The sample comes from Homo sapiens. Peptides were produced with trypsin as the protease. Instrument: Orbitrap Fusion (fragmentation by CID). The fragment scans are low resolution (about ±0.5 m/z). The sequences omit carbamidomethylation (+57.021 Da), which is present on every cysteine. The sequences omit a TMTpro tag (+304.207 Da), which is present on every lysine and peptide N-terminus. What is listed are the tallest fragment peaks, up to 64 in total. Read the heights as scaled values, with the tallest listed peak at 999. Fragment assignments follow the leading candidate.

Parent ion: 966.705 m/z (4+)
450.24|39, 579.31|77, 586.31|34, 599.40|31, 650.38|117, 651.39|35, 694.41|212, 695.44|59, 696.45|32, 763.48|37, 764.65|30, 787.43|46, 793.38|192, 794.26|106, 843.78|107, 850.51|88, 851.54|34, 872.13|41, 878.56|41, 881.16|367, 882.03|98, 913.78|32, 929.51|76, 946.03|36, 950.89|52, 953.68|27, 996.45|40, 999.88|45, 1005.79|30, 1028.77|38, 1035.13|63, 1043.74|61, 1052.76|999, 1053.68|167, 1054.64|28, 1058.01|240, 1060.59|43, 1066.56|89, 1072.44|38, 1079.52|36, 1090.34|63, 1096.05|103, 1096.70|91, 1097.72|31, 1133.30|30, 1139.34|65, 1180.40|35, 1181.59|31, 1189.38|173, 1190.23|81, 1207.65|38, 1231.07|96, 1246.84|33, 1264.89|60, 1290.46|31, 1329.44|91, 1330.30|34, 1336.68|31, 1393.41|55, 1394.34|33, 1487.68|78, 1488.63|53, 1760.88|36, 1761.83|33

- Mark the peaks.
  450.24 y3
579.31 y4
650.38 y5
763.48 y6
850.51 y7
1079.52 y9
1207.65 y11
1336.68 y12
1760.88 y17
881.16 y17++
1189.38 y20++
1246.84 y21++
694.41 b4
878.56 b6
1487.68 b11
1052.76 b14++
1264.89 b19++
1329.44 b20++
1393.41 b22++
651.39 y5 M+1
695.44 b4 M+1
851.54 y7 M+1
1488.63 b11 M+1
1761.83 y17 M+1

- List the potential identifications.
  1. SSSQPSSCCSDPSKPGGNVEGATQSLAEQM[Oxidation]R	firm

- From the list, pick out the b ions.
  b4, b6, b11, b14, b19, b20 and b22.

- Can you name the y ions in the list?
  y3, y4, y5, y6, y7, y9, y11, y12, y17, y20 and y21.

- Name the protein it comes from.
  Sequestosome-1 (SQSTM1, Q13501), residues 282 to 312.

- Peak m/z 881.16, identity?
  The signal at m/z 881.16 corresponds to y17++, namely the last 17 residues (PGGNVEGATQSLAEQMR), charge 2+.